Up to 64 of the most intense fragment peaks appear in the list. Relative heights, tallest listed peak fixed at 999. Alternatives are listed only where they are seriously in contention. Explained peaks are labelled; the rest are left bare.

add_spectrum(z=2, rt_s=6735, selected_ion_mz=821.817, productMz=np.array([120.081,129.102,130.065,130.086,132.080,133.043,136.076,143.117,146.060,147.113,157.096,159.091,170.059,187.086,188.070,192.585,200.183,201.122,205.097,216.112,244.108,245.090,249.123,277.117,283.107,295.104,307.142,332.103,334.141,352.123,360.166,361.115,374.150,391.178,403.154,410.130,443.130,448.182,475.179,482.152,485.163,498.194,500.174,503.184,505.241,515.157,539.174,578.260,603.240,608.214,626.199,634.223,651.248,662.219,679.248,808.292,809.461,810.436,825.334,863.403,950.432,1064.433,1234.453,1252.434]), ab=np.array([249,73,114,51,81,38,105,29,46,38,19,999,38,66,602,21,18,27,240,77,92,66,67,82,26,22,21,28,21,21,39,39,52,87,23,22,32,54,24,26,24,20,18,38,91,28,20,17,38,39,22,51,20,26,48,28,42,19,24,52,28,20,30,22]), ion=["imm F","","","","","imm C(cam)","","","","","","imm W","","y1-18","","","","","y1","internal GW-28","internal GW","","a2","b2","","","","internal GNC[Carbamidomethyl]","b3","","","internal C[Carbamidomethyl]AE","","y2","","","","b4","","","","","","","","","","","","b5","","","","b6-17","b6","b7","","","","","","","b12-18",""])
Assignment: FEGNC[Carbamidomethyl]AEQDGSGWW 0.99
Molecular formula: C71H91N19O25S | Theoretical neutral mass: 1641.6154 Da | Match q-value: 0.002 | Protein match: Fibrinogen gamma chain (FGG, P02679) | Position in protein: 348-361 | Observed mass: 1641.619 Da | Specificity: one end was not made by the enzyme

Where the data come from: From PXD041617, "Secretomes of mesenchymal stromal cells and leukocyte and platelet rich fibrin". organism=Homo sapiens. Sample conditions: material: L-PRF conditioned medium; extract: conditioned medium, 3 kDa ultrafiltration. Proteins were proteolysed with trypsin. Recorded with HCD fragmentation (instrument: LTQ Orbitrap Elite).